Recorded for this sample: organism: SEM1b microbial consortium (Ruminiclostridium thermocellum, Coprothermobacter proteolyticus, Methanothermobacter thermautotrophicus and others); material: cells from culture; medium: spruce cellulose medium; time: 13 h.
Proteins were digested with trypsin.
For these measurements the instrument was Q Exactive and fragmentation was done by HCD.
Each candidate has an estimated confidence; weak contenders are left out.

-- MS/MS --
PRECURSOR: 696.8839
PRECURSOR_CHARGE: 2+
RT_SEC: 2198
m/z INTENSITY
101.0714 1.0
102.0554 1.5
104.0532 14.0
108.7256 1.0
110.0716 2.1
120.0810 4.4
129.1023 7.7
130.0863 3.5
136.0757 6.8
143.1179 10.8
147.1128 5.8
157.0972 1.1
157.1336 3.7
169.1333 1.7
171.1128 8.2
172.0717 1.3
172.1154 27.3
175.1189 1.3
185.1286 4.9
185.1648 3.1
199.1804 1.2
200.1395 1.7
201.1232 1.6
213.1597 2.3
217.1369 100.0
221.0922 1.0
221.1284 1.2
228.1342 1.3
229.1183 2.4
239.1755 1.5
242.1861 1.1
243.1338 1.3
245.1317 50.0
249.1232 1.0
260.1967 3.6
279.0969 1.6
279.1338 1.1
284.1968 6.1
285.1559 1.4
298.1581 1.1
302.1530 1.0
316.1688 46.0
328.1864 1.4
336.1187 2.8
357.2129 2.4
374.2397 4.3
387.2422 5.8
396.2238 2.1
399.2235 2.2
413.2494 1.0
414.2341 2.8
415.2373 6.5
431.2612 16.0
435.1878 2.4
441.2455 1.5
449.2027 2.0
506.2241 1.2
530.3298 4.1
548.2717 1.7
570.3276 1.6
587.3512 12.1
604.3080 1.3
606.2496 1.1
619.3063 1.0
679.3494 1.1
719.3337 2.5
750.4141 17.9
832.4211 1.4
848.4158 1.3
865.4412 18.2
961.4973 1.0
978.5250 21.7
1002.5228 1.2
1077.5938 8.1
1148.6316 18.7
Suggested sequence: MIAVIDYGVGNLK
Match confidence: 0.99
Chemical formula: C63H105N15O18S
Calculated monoisotopic mass: 1391.7483 Da
Protein: Imidazole glycerol phosphate synthase subunit HisH (hisH, A3DJF5)
Protein's organism: Acetivibrio thermocellus
Observed mass: 1391.753 Da
Residues whose order the peaks leave open: M1-I2
Fragment assignments: 104.05: Imm-M, 129.10: y1-H2O, 130.09: y1-NH3, 136.08: Imm-Y, 143.12: int AV-CO, 147.11: y1, 157.10: int GV, 157.13: int IA-CO, 171.11: int AV, 172.07: int GN, 185.13: int IA, 185.16: int VI-CO, 200.14: int NL-CO, 201.12: int ID-CO, 213.16: int VI, 217.14: a2, 221.09: int YG, 228.13: int NL, 229.12: int ID, 242.19: y2-H2O, 245.13: b2, 260.20: y2, 279.10: int DY, 284.20: int IAV, 285.16: int GNL, 298.16: b3-H2O, 316.17: b3, 328.19: int VID, 336.12: int DYG, 357.21: y3-NH3, 374.24: y3, 387.24: a4, 399.22: int AVID, 413.25: y4-H2O, 414.23: y4-NH3, 415.24: b4, 431.26: y4, 435.19: int DYGV, 449.20: int IDYG, 530.33: y5, 570.33: y6-NH3, 587.35: y6, 750.41: y7, 848.42: y8-NH3, 865.44: y8, 961.50: y9-NH3, 978.53: y9, 1077.59: y10, 1148.63: y11